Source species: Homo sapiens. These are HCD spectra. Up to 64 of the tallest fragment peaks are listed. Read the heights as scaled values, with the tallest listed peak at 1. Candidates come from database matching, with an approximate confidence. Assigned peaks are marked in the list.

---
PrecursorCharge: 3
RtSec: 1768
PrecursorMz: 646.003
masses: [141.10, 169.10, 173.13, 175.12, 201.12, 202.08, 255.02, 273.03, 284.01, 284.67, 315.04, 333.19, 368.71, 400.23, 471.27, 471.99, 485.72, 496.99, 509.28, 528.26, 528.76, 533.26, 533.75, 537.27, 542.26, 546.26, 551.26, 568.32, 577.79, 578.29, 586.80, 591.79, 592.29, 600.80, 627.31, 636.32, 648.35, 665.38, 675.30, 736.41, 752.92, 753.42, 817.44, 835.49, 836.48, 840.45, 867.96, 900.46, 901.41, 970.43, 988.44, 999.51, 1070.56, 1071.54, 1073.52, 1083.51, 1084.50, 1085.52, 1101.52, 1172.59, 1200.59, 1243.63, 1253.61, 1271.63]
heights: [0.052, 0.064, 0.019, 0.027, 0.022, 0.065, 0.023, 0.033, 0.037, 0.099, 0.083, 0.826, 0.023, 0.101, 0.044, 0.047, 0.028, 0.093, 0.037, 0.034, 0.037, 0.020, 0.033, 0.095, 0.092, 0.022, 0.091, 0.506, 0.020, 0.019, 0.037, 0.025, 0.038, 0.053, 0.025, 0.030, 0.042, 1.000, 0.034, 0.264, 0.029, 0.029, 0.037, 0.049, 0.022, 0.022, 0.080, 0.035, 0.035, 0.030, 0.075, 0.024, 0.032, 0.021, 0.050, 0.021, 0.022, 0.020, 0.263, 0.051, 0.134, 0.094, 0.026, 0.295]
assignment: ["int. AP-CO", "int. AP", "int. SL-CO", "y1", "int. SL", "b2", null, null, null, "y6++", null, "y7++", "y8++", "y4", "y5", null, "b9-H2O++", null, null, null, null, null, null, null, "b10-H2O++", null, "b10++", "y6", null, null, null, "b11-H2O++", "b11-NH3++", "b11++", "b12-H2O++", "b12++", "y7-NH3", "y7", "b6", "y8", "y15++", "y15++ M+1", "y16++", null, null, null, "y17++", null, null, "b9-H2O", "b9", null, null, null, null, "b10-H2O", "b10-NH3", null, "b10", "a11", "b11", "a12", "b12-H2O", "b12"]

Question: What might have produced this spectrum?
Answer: SNTESRPESLVAPPAPAGR
Posterior probability: 0.99

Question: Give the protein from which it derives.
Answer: Photoreceptor-specific nuclear receptor (NR2E3, Q9Y5X4), residues 137 to 155.

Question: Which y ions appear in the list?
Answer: y1, y4, y5, y6, y7, y8, y15, y16 and y17.